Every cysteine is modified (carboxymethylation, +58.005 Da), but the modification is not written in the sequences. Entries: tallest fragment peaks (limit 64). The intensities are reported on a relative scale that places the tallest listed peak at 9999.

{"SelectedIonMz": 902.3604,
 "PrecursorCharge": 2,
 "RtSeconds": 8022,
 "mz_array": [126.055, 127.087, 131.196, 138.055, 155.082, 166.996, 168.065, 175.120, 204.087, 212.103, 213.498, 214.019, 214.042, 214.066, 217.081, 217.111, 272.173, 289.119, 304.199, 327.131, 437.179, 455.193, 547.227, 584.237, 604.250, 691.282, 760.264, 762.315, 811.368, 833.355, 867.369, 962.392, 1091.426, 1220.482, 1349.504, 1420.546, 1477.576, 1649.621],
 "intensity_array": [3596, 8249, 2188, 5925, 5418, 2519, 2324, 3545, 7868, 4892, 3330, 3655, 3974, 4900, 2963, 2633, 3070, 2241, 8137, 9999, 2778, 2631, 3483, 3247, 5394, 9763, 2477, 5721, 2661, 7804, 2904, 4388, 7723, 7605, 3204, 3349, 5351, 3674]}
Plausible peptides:
  GPGDGAEEEEAASGGPGCR 99%
Mods: only the fixed ones
Elemental formula: C69H106N22O33S
Calculated mass: 1802.7013 Da
Mass error: +2.7 ppm
Explained intensity: 62%
Backbone bonds with an ion: 14 of 18
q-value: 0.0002
Protein match: Cell cycle exit and neuronal differentiation 1 (CEND1, F6RVN1)
Position in protein: 91-109
Fragment annotation: y1 +R = 175.120 | y5 = 547.227 | y6 +G = 604.250 | y7 +S = 691.282 | y8 +A = 762.315 | y9 +A = 833.355 | y10 +E = 962.392 | y11 +E = 1091.426 | y12 +E = 1220.482 | y13 +E = 1349.504 | y14 +A = 1420.546 | y15 +G = 1477.576 | y17 +GD = 1649.621 | b2 +GP = 155.082 | b3 +G = 212.103 | b4 +D = 327.131 | b6 +GA = 455.193 | b7 +E = 584.237 | b6-H2O = 437.179 | a2 = 127.087

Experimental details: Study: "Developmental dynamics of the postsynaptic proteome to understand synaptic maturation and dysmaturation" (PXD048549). Organisms in this study: Callithrix jacchus and Mus musculus. Conditions of this sample: health: normal; time: adult; extract: postsynaptic density fraction. Protease used: trypsin. The measurements used Q Exactive HF-X as the mass spectrometer and HCD for fragmentation.